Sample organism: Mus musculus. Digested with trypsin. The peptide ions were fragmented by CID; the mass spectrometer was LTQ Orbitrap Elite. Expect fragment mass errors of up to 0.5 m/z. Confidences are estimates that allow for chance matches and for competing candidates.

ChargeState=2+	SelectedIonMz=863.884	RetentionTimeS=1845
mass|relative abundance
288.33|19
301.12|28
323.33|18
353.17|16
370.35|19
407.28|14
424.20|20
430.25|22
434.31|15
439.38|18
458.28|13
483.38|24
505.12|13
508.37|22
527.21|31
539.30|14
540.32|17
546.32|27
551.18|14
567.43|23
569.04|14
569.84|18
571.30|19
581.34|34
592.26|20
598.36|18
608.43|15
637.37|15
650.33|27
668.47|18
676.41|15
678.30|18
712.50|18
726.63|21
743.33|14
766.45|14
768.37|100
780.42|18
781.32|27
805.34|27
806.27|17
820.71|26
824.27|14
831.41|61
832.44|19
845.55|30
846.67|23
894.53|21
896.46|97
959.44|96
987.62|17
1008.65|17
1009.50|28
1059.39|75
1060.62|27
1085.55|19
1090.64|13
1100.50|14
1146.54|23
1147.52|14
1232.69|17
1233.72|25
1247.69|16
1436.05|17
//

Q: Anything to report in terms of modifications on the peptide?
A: No.

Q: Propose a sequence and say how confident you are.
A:
#1 HYPEAGIQYSSTTTGD [confident]

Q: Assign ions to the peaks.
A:
* 301.12 = b2
* 527.21 = b4
* 581.34 = y6
* 598.36 = b5
* 637.37 = b6-H2O
* 650.33 = y7-H2O
* 768.37 = b7
* 831.41 = y8
* 832.44 = y8+i
* 896.46 = b8
* 959.44 = y9
* 1059.39 = b9
* 1146.54 = b10
* 1147.52 = b10+i
* 1233.72 = b11

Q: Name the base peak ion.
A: Ion: b7. m/z: 768.37. Corresponds to the first 7 residues (HYPEAGI), charge 1+.

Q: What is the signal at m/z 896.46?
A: What appears at m/z 896.46 is b8, namely the first 8 residues (HYPEAGIQ), charge 1+.